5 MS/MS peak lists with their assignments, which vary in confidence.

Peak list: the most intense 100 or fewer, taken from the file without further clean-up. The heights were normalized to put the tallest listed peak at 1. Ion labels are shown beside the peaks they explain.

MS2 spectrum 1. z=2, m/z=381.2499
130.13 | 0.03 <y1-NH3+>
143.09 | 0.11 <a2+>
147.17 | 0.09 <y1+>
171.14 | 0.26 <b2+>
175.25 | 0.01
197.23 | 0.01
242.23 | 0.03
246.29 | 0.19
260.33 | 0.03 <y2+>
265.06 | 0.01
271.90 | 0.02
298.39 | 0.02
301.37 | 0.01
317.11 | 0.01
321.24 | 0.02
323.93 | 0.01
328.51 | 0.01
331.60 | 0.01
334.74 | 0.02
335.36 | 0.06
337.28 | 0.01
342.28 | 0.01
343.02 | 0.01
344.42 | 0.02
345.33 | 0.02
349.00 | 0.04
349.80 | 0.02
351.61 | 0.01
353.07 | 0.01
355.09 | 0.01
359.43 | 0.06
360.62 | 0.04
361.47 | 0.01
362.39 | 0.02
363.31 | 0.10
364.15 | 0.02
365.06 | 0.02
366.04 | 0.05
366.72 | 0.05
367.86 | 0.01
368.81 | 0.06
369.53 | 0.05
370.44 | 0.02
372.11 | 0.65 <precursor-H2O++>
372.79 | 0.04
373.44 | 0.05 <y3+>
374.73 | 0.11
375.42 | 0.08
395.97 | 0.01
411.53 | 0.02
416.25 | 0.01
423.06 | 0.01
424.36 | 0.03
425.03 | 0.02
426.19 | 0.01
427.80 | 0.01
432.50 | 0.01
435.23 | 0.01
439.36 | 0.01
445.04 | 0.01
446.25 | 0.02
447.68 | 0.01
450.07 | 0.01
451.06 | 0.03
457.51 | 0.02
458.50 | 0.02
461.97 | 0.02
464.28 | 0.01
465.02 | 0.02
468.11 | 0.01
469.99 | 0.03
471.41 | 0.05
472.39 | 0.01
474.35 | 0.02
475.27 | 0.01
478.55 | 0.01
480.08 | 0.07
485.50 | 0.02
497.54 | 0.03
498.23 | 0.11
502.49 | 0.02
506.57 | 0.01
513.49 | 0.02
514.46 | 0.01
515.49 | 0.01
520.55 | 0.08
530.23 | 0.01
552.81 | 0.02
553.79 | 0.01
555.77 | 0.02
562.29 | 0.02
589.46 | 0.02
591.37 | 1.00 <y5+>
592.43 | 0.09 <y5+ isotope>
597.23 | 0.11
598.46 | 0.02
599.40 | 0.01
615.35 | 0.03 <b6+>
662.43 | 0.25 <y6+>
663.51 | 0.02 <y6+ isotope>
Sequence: VAAFILK
Chance of being right: 0.85
Next best: anything else - 0.15

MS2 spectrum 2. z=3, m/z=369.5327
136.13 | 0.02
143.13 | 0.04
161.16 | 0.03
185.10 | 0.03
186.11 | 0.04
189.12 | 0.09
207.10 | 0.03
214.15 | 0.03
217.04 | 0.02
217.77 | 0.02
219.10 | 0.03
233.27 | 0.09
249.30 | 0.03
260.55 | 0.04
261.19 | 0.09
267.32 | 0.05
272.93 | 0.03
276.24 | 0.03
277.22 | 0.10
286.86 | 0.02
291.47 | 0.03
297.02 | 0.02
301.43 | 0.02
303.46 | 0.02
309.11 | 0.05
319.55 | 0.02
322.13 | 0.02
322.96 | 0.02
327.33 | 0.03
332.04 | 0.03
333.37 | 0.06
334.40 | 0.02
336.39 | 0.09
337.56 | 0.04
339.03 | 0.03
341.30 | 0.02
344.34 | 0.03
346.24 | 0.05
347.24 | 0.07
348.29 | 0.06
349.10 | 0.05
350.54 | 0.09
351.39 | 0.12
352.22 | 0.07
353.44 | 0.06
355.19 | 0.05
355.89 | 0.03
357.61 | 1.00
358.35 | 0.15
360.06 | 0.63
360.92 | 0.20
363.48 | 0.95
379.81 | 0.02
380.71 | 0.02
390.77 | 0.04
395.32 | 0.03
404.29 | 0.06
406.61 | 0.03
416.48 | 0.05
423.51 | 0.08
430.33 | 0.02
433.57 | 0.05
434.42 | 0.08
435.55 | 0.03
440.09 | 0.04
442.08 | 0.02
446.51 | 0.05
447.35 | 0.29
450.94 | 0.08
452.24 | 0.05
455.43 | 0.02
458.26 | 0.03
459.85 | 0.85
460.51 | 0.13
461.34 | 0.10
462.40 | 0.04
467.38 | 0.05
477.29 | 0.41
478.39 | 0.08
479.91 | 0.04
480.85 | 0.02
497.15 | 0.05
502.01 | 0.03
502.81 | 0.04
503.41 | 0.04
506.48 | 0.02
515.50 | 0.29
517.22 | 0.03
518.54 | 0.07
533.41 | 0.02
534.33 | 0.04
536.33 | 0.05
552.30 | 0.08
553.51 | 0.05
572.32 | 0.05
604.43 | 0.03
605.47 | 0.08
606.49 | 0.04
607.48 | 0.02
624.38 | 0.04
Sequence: not identified

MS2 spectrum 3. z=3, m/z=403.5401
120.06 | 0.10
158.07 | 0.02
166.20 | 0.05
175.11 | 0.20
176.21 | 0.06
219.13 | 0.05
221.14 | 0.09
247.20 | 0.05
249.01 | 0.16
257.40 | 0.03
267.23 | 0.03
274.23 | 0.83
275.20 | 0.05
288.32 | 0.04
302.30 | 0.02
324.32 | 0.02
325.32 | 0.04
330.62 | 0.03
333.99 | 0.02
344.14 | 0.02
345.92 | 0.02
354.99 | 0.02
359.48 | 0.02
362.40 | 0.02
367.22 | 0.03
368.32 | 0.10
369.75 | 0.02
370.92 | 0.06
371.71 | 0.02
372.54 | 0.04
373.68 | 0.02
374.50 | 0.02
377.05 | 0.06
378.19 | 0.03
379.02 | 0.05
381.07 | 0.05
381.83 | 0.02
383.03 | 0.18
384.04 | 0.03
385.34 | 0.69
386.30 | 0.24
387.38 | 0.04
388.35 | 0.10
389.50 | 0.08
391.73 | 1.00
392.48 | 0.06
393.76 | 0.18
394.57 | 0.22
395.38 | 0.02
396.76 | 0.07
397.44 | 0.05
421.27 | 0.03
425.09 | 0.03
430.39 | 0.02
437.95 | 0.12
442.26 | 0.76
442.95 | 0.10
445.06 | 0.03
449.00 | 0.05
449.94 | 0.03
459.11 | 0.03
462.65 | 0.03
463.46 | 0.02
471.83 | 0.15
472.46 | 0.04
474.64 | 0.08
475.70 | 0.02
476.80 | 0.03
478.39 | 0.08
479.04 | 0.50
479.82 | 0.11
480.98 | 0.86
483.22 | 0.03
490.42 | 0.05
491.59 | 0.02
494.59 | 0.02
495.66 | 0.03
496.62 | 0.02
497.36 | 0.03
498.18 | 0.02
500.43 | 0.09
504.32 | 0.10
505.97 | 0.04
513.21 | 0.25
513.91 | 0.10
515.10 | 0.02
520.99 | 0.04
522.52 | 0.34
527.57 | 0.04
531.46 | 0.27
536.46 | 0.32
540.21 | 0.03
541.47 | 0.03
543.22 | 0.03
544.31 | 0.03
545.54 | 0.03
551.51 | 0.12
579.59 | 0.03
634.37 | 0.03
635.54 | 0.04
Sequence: not identified

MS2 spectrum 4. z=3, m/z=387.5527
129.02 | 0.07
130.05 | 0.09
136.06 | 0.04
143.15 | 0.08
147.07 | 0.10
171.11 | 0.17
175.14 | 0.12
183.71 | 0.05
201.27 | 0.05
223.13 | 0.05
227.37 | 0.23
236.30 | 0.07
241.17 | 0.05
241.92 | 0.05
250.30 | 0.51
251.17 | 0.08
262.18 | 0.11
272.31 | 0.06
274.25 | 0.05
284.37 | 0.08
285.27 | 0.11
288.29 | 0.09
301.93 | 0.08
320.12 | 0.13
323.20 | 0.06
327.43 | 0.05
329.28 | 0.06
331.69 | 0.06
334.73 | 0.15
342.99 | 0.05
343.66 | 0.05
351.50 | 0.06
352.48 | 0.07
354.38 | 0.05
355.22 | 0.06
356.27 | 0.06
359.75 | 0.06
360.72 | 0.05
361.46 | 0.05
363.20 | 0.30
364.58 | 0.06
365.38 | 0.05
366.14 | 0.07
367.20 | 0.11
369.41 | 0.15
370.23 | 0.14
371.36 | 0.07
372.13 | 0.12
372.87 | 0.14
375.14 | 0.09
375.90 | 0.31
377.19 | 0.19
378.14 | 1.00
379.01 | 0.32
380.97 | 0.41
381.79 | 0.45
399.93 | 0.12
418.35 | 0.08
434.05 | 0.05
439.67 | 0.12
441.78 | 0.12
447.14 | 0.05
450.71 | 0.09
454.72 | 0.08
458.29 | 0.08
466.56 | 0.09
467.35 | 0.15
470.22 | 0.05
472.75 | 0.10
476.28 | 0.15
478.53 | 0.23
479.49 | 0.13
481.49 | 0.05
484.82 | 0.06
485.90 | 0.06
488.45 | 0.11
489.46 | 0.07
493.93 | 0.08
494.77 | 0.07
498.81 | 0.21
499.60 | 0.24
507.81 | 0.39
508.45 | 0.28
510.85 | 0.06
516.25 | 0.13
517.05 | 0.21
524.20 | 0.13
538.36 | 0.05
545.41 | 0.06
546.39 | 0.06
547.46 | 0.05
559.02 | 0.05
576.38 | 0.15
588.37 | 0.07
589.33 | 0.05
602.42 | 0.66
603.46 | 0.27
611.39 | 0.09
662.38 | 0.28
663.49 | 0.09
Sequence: none found

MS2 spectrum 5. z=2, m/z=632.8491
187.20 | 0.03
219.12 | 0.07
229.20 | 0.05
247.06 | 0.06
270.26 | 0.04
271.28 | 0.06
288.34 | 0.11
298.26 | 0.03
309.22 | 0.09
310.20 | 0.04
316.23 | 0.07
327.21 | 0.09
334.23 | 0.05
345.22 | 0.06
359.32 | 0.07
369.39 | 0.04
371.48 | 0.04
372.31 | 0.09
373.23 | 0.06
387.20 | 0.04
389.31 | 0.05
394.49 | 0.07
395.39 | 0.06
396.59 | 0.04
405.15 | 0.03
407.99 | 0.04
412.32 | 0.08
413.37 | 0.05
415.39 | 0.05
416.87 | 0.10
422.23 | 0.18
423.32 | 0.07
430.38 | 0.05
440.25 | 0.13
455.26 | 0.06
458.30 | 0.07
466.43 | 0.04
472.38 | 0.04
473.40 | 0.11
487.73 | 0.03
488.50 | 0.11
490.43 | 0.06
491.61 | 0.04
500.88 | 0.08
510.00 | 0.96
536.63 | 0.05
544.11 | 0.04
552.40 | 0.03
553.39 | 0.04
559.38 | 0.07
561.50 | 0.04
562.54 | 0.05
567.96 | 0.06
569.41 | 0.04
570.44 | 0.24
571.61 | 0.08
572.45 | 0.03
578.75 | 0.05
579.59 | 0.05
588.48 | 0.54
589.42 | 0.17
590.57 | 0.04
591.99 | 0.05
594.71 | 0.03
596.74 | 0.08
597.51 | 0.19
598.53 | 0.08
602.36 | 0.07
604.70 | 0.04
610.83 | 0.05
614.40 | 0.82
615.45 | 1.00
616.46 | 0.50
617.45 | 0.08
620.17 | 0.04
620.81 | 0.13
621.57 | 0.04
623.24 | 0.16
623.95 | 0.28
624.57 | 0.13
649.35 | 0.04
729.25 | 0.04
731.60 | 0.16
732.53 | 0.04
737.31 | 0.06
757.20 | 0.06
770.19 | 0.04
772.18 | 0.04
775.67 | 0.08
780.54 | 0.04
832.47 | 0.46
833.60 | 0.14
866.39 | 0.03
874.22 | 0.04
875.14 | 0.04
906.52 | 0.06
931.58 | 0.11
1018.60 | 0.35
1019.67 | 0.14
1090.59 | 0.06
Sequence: no peptide assigned

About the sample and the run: Species in the dataset: Bathymodiolus thermophilus and Bathymodiolus azoricus. The peptides come from proteins digested with trypsin. MS2 resolution: low (0.5 m/z tolerance).